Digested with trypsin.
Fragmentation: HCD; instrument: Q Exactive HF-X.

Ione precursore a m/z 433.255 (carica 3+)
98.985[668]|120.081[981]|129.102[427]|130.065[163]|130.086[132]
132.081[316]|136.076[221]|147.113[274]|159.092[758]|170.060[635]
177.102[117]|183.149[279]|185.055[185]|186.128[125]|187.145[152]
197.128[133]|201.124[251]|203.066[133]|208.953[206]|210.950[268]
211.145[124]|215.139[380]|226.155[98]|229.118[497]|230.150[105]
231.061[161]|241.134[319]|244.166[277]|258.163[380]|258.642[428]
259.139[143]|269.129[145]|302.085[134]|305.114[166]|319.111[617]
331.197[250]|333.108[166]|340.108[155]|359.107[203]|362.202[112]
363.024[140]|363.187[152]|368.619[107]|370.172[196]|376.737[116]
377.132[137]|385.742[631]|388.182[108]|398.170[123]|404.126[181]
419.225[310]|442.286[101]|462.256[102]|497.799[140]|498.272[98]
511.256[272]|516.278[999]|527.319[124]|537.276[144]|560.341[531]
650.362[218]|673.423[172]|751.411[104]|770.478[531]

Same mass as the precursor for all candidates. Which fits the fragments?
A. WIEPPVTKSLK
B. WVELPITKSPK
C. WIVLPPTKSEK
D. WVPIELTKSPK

B, that is, WVELPITKSPK. The b and y ion matches total 1 for A, 9 for B, 2 for C and 6 for D.

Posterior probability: 99%
Fragment assignments: y1-H2O at 129.102, y1-NH3 at 130.086, y1 at 147.113, Imm-W at 159.092, y2-H2O at 226.155, y4(2+) at 230.150, y2 at 244.166, a2 at 258.163, y3 at 331.197, y7-H2O(2+) at 376.737, y7(2+) at 385.742, y8(2+) at 442.286, y9-H2O(2+) at 497.799, int. PITKS at 527.319, y5 at 560.341, y6 at 673.423, y7 at 770.478